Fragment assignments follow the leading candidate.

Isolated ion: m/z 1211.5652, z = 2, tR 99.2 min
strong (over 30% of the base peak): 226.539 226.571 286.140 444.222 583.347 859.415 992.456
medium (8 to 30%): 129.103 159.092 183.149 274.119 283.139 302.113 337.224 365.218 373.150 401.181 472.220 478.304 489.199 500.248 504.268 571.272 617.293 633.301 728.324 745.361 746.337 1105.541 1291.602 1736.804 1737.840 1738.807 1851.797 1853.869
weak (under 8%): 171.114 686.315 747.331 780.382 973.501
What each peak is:
- Imm-W, 159.09
- b2, 171.11
- int. PNA, 283.14
- b3, 286.14
- int. ADW, 373.15
- int. DWV, 401.18
- a4, 444.22
- b4, 472.22
- int. PDFE, 489.20
- y4, 504.27
- int. PDFEK, 617.29
- y5, 633.30
- b6, 686.32
- int. PDFEKE, 746.34
- y6, 780.38
- y8, 992.46
- y9, 1105.54
- y14, 1736.80
Proposed sequence: VADWVDPNAYWLPDFEKEID
P(correct): 99%
Mods: none
Theoretical neutral mass: 2421.1165 Da
Share of listed intensity explained: 46%
Bond coverage: 9 of 19
Protein's organism: Fervidobacterium changbaicum
Cleavage: one end was not made by the enzyme

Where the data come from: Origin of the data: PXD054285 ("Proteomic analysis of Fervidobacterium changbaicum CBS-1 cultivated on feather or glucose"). The material is from Fervidobacterium changbaicum. Sample conditions: strain: CBS-1; genome: CP026721. Proteins were cut into peptides with trypsin. MS/MS acquired on Orbitrap Exploris 480.